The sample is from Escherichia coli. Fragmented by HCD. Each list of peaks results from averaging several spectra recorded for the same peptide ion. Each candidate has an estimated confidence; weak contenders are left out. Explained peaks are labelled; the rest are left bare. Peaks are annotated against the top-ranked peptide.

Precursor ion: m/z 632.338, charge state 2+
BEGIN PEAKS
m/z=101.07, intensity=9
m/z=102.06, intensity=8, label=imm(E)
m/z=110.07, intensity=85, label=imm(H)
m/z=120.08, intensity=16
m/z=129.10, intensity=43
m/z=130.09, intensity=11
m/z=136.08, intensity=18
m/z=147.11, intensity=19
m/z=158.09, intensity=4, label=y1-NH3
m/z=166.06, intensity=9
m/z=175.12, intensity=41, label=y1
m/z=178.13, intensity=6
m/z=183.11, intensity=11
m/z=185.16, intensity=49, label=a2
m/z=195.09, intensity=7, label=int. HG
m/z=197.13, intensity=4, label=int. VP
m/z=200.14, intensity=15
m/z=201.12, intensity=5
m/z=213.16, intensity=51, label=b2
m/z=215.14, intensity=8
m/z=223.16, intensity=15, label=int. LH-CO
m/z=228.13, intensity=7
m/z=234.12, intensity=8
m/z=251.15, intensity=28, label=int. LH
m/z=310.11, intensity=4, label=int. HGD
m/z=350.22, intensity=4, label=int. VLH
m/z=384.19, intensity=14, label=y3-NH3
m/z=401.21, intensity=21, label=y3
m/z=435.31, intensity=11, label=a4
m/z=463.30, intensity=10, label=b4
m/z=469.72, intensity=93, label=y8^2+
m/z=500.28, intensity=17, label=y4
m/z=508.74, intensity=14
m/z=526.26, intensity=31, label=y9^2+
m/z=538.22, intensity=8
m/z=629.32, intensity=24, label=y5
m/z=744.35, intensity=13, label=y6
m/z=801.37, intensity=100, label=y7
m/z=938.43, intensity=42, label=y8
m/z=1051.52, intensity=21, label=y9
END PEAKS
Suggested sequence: LVLHGDEVPER 99%
Molecular formula: C55H90N16O18
Calculated monoisotopic mass: 1262.6619 Da
Bonds covered: 8 of 10
Protein's organism: Escherichia coli
Order not shown by the fragments: L1-V2, P9-E10